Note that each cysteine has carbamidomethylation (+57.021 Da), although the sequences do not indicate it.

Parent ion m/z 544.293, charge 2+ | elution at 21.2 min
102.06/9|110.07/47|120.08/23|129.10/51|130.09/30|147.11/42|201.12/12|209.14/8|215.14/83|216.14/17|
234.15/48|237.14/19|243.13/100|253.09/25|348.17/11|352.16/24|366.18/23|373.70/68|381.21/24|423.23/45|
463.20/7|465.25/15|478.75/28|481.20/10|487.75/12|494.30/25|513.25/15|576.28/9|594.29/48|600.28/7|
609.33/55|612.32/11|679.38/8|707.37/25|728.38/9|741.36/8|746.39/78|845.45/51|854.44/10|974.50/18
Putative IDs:
  LEVHDIFSK 99%
Modifications: none | Elemental formula: C50H78N12O15 | Theoretical neutral mass: 1086.5710 Da | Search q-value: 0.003 | Source protein: Cell division control protein 53 (CDC53, Q12018) | Organism: Saccharomyces cerevisiae | Residues the ladder does not order: none
Fragment matches:
ion	m/z
Imm-E	102.06
Imm-H	110.07
Imm-F	120.08
y(1)-H2O	129.10
y(1)-NH3	130.09
y(1)	147.11
int VH-CO	209.14
a(2)	215.14
y(2)-H2O	216.14
y(2)	234.15
int VH	237.14
b(2)	243.13
int HD	253.09
int EVH-H2O	348.17
int VHD	352.16
int EVH	366.18
y(6)++	373.70
y(3)	381.21
y(7)++	423.23
int VHDI	465.25
y(8)-H2O++	478.75
int EVHD	481.20
y(8)++	487.75
y(4)	494.30
int HDIF	513.25
b(5)-H2O	576.28
b(5)	594.29
y(5)	609.33
a(6)	679.38
b(6)	707.37
y(6)-H2O	728.38
y(6)	746.39
y(7)	845.45
b(7)	854.44
y(8)	974.50

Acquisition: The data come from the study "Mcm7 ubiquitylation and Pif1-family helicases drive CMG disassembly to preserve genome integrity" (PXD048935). The sample was sourced from Saccharomyces cerevisiae. Sample details: strain: W303 background; material: cell extract immunoprecipitate; time: mid S-phase; extract: IgG immunoprecipitation, gel lane cut into 40 slices. The digesting enzyme was trypsin. Data acquired on Orbitrap Exploris 480.